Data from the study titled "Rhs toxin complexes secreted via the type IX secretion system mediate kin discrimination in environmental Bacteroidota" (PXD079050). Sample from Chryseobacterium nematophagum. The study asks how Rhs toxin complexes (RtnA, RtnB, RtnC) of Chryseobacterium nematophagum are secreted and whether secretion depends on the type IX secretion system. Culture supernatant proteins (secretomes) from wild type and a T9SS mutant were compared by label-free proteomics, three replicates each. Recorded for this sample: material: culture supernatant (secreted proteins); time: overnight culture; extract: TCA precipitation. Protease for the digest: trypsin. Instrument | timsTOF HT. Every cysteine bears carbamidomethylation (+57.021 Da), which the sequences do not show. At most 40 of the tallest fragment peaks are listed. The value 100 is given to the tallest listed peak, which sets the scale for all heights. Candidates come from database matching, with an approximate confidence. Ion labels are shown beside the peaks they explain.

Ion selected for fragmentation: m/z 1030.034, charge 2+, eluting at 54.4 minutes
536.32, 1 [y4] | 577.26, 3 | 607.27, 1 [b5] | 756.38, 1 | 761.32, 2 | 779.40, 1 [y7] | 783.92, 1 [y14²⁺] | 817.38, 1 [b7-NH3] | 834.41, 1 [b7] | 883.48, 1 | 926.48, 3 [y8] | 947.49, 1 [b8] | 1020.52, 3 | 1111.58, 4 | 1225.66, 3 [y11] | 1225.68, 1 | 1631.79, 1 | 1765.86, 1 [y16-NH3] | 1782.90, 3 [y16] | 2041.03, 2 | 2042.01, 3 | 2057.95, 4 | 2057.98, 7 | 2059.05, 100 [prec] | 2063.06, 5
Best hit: YLSENNIISVFAGDFNKK [0.90]
Theoretical neutral mass: 2058.0422 Da
Share of listed intensity explained: 77%
Bond coverage: 8 of 17
Observed mass: 2058.053 Da
Order not fixed by the main ion series: Y1-L2, S3-E4, N6-I7, S9-V10, A12-D14, F15-K18